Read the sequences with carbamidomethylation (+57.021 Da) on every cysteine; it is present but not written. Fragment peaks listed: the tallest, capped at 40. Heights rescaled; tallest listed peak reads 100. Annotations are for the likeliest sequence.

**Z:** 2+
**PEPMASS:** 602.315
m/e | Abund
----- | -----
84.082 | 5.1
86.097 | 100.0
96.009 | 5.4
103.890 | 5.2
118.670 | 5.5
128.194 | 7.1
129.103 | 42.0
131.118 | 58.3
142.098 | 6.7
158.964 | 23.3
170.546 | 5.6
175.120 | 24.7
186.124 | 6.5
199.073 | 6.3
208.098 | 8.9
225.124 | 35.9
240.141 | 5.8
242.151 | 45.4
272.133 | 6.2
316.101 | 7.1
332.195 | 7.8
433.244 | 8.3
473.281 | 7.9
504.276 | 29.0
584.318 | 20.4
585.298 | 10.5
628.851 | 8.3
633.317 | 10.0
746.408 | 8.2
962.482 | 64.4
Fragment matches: 332.195 = y3 +NAK | 433.244 = y4 +T | 504.276 = y5 +A | 633.317 = y6 +E | 746.408 = y7 +L | 962.482 = y9 +SE | 242.151 = b2 +LQ | 129.103 = y1-H2O | 225.124 = b2-NH3 | 84.082 = immonium K-NH3 | 86.097 = immonium L/I
Likeliest peptide: LQSELEATNAK
Posterior probability: 99%
Mods: none; Share of listed intensity explained: 61%; Cleavages seen: 6 of 10; Stretches of unproven order: L1-Q2, S3-E4, N9-K11

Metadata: The sample was sourced from Verticillium dahliae JR2. The sample: strain: JR2; material: mycelium; medium: potato dextrose medium; time: 5 days growth; extract: GFP-Trap pull-down eluate. Protease for the digest: trypsin. Analysis was carried out on Q Exactive HF. Multiply charged fragments may be listed at their singly charged m/z, since the data were charge-deconvoluted.